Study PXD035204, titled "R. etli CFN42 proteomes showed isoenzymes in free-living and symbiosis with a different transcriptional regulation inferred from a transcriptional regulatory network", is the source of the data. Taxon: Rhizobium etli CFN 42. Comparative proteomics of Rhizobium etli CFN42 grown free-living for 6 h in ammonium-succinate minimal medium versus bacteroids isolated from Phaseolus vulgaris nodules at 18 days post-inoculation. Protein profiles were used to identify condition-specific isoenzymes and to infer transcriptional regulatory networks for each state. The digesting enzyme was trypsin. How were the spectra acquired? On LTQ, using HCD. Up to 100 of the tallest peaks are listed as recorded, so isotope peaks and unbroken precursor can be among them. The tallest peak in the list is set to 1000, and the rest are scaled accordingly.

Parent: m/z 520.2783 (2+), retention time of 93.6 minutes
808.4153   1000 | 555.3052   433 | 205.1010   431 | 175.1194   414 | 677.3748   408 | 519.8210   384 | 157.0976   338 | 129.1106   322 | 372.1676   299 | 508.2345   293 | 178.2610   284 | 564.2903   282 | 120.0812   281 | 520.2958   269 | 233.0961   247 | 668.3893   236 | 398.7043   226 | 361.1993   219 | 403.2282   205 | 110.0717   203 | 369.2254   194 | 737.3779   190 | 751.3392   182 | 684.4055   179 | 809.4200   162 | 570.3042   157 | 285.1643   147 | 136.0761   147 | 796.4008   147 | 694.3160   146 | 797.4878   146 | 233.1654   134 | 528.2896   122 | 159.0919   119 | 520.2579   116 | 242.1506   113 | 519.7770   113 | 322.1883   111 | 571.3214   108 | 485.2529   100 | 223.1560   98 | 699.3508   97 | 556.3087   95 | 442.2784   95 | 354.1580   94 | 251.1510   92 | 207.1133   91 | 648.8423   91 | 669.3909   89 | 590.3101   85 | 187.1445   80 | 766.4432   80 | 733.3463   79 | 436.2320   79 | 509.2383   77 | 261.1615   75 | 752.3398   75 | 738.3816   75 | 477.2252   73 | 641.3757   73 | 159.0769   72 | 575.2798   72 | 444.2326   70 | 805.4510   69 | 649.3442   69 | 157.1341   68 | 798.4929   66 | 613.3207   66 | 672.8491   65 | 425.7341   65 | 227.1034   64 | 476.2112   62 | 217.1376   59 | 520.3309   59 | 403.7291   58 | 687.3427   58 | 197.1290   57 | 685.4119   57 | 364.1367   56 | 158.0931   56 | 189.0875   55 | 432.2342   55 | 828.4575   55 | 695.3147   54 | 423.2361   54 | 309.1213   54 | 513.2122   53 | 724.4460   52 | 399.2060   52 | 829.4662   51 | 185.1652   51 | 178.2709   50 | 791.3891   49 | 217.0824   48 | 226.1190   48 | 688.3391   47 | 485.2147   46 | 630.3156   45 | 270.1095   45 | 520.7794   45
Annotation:
y1: 175.1194
y3: 369.2254
y4: 555.3052
y5: 668.3893
y6: 805.4510
y6²⁺: 403.2282
b3: 372.1676
b4: 485.2529
y1-NH3: 158.0931
b3-H2O: 354.1580
a2: 207.1133
Imm-H: 110.0717
Imm-F: 120.0812
Imm-W: 159.0919
y6²⁺ 13C: 403.7291
y4 13C: 556.3087
y5 13C: 669.3909
Hits:
#1 SFHIWPPR, probability 99%
Mods: none
Formula: C51H70N14O10
Calculated monoisotopic mass: 1038.5399 Da
Precursor error: +2.0 ppm
Intensity explained: 22%
Species: Rhizobium etli
Residues the ladder does not order: S1-F2
Looks chimeric with: TMMLQNFR [z=2] - b2 233.0961, y2 322.1883, b3 364.1367, y3 436.2320, y4 564.2903, y5 677.3748, y6 808.4153